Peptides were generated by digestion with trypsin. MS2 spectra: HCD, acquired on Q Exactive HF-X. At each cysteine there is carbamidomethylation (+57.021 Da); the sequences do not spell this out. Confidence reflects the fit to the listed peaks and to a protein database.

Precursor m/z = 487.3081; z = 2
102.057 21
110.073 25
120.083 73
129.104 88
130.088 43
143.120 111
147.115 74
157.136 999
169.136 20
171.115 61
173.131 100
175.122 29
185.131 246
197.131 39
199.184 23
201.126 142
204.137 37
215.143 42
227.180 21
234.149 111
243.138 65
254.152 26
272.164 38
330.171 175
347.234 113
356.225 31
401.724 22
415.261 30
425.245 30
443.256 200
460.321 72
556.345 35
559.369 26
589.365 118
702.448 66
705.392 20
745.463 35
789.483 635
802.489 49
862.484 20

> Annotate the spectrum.
  147.115 y(1)
  234.149 y(2)
  347.234 y(3)
  460.321 y(4)
  589.365 y(5)
  702.448 y(6)
  789.483 y(7)
  185.131 b(2)
  272.164 b(3)
  129.104 y(1)-H2O
  130.088 y(1)-NH3
  254.152 b(3)-H2O
  157.136 a(2)
  173.131 internal-IS-CO
  199.184 internal-II-CO
  201.126 internal-IS
  215.143 internal-LE-CO
  227.180 internal-II
  243.138 internal-LE
  330.171 internal-SLE
  356.225 internal-LEI
  443.256 internal-ISLE
  102.057 immonium E

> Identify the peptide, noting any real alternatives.
AISLEIISK - high

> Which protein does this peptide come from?
DNA primase (dnaG, A0A2X0PY11, Brochothrix thermosphacta), residues 590 to 598.